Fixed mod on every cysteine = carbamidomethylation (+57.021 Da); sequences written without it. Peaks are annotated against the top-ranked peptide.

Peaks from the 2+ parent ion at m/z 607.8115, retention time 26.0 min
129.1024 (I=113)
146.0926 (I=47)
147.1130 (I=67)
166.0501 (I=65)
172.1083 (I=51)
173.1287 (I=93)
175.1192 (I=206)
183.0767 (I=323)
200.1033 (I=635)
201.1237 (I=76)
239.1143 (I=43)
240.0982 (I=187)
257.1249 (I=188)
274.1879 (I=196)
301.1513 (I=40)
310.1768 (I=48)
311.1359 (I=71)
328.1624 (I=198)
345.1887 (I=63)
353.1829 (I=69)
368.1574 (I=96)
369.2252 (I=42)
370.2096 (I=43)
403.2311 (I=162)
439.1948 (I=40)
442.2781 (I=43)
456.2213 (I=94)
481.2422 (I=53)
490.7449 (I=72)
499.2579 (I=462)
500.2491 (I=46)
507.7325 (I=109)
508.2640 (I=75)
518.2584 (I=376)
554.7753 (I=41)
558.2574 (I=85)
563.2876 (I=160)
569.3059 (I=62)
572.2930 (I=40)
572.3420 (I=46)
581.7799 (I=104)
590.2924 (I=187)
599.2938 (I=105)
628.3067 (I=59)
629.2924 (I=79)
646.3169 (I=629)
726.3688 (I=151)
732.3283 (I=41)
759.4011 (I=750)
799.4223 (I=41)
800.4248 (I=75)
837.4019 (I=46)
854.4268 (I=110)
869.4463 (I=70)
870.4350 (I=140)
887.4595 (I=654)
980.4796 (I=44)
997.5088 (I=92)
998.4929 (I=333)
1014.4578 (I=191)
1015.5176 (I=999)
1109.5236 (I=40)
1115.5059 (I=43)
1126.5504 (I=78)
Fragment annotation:
172.1083  a2
175.1192  y1
183.0767  b2-17
200.1033  b2
257.1249  internal QQ
274.1879  y2
311.1359  b3-17
328.1624  b3
370.2096  internal QQL
403.2311  y3
439.1948  b4-17
456.2213  b4
499.2579  y8-18^2+
500.2491  y4-18
508.2640  y8^2+
518.2584  y4
563.2876  y9-18^2+
569.3059  b5
572.2930  y9^2+
599.2938  parent-17^2+
628.3067  y5-18
629.2924  y5-17
646.3169  y5
759.4011  y6
869.4463  y7-18
870.4350  y7-17
887.4595  y7
997.5088  y8-18
998.4929  y8-17
1015.5176  y8
1126.5504  y9-17
Plausible peptides:
  AQQQLQDEVR	confident, 99%
Molecular formula: C49H83N17O19
Explained intensity: 74%
Bonds covered: 9 of 9
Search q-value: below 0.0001
Precursor neutral mass: 1213.608 Da
Stretches of unproven order: none

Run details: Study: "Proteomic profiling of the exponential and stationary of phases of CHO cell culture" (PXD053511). organism=Cricetulus griseus. Sample conditions: strain: CHO-K1GS (non-antibody producing); material: cell pellet; medium: CD FortiCHO with 4 mM L-glutamine; treatment: cycloheximide before harvest; dose: 100 µg/ml for 5 min; time: 96 h (exponential phase). Cleavage enzyme: trypsin. Fragmentation was carried out by HCD, with Orbitrap Eclipse as the instrument.